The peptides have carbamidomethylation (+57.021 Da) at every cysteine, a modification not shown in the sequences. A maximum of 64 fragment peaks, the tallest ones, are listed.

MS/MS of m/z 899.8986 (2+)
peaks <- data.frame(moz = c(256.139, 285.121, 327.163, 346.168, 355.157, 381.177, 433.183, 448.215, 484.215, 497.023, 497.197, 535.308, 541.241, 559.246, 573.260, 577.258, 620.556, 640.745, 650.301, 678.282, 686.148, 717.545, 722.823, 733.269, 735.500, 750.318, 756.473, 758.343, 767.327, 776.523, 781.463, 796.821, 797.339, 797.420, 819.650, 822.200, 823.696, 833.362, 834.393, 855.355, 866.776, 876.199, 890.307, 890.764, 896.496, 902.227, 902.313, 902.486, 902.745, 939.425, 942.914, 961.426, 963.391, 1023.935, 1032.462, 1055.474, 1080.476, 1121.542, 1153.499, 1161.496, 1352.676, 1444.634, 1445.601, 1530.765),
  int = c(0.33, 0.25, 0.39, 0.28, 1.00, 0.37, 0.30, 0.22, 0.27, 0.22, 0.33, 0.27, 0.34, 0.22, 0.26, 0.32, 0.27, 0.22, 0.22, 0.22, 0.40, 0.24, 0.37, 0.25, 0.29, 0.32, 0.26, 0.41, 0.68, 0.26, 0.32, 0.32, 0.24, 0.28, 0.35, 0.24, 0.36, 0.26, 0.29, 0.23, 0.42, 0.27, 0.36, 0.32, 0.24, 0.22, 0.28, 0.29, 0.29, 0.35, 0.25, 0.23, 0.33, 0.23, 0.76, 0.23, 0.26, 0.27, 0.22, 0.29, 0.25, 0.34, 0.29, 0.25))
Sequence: PADAPWEAQNAAEWDK
Posterior probability: 99%
Runners-up: none
Molecular formula: C80H111N21O27; Matched intensity: 30%; Backbone bonds with an ion: 9 of 15; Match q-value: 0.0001
Peak assignments: {"y3": 448.22, "y4": 577.26, "y7": 833.36, "y8": 961.43, "y9": 1032.46, "y10": 1161.50, "y12": 1444.63, "y12^2+": 722.82, "y13^2+": 758.34, "b4": 355.16, "b7": 767.33, "b10": 1080.48, "y4-H2O": 559.25, "a4": 327.16, "internal APWE": 484.22}

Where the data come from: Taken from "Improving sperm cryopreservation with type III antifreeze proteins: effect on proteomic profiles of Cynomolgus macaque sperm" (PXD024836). Sample details: organism: Macaca fascicularis; material: sperm. Protein digestion was performed with trypsin. The data come from timsTOF Pro.